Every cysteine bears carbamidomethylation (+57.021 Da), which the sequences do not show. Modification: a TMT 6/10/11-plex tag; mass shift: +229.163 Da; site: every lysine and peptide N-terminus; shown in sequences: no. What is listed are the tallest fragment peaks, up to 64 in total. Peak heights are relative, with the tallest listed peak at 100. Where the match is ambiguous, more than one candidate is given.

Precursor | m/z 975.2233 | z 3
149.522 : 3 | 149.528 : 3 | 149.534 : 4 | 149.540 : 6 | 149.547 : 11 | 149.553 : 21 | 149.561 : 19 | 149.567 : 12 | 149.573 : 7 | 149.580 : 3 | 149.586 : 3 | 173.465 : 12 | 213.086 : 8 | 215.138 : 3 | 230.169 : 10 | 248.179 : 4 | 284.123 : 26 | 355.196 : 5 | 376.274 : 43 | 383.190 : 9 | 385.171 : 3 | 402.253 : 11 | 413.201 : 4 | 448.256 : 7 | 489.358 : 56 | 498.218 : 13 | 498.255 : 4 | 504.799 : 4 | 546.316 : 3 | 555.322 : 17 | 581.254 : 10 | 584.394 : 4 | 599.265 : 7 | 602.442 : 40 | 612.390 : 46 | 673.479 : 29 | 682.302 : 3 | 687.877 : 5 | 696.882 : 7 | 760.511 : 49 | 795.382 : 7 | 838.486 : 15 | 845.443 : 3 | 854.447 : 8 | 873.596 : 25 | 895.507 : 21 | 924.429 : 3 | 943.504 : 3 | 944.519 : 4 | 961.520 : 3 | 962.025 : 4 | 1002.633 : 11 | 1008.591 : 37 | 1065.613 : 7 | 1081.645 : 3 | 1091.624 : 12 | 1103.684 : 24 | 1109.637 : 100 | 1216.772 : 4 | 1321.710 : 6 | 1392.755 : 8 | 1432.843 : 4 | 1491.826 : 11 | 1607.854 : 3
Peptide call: TAPLPEGLTPDAVDTLTELSAIIK (secure)
PTMs: only the fixed ones; Molecular formula: C126[13C]8H225N27[15N]2O42; Calculated mass: 2922.6571 Da; Mass error: -3.1 ppm; Matched intensity: 75%; Backbone bonds with an ion: 18 of 23; From protein: Mediator of RNA polymerase II transcription subunit 9 (MED9, G0S292); Residues: 2-25; Observed mass: 2922.648 Da; Order taken from the database: T1-A2, P3-L4, P5-E6, P10-D11, D14-T15
Peak labels: y1+ 376.27; y2+ 489.36; y3+ 602.44; y4+ 673.48; y5+ 760.51; y6+ 873.60; y7+ 1002.63; y8+ 1103.68; y9+ 1216.77; y11+ 1432.84; b2+ 402.25; b4+ 612.39; b6+ 838.49; b7+ 895.51; b8+ 1008.59; b9+ 1109.64; b11+ 1321.71; b12+ 1392.76; b13+ 1491.83; b9-H2O+ 1091.62; a4+ 584.39; a9+ 1081.65; internal-PD 213.09; internal-LT 215.14; internal-PEG 284.12; internal-PDAV 383.19; internal-TPDA 385.17; internal-PDAVD 498.22; internal-PEGLT 498.26; internal-PDAVDT 599.27; whole tag 230.17

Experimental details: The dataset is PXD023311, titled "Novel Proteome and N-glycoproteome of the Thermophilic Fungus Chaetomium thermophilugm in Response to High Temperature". Organism(s): Thermochaetoides thermophila. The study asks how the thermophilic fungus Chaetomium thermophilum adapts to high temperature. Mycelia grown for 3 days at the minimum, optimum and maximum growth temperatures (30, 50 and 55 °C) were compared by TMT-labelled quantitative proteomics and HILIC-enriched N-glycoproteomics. The sample: strain: CGMCC 3.17990; material: mycelium; medium: CCM medium; time: 3 days growth; temperature: 30, 50 and 55 °C mixed in one TMT set; fraction: 6. The peptides come from proteins digested with trypsin. Instrument: Q Exactive Plus (fragmentation by HCD).